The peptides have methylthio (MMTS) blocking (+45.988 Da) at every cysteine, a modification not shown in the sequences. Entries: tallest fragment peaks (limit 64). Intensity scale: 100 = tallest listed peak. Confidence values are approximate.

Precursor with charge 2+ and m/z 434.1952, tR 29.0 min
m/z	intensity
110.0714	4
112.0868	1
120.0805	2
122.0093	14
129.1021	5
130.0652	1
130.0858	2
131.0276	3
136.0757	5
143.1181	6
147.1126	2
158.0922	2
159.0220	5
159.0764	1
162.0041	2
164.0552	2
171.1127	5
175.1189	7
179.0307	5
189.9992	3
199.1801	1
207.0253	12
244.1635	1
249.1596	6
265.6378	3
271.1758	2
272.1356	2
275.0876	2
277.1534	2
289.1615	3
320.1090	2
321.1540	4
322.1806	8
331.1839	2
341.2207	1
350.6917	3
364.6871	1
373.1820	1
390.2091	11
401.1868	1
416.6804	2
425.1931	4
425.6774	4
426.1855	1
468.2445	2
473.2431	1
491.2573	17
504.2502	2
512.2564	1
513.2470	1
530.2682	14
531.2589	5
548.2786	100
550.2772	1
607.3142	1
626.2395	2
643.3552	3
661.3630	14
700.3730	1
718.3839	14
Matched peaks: y1 +R at 175.1189, y2 +N at 289.1615, y3 +T at 390.2091, y4 +T at 491.2573, y5 +G at 548.2786, y6 +L at 661.3630, y6^2+ at 331.1839, y7 +G at 718.3839, b2 +CG at 207.0253, b3 +L at 320.1090, y1-NH3 at 158.0922, y2-NH3 at 272.1356, y3-NH3 at 373.1820, y4-H2O at 473.2431, y5-H2O at 530.2682, y5-H2O^2+ at 265.6378, y6-H2O at 643.3552, y6-H2O^2+ at 322.1806, y7-H2O at 700.3730, y7-H2O^2+ at 350.6917, a1 at 122.0093, a2 at 179.0307, parent-H2O^2+ at 425.1931, parent-NH3^2+ at 425.6774, internal GL-CO at 143.1181, internal GT at 159.0764, internal GL at 171.1127, imm. R-NH3 at 112.0868
Top candidate: CGLGTTNR
P(correct): 0.99
Mods: only the fixed ones; Theoretical neutral mass: 866.3739 Da; Precursor mass error: +2.3 ppm; Share of listed intensity explained: 78%; Stretches of unproven order: none

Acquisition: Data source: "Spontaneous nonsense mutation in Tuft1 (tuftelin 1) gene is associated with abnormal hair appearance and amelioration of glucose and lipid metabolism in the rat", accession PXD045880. The sample is from Rattus norvegicus. Recorded for this sample: strain: BXH6 recombinant inbred; material: liver; genotype: wild type. The proteins underwent trypsin digestion. The fragmentation method was HCD, and the measurements were made on Orbitrap Exploris 480.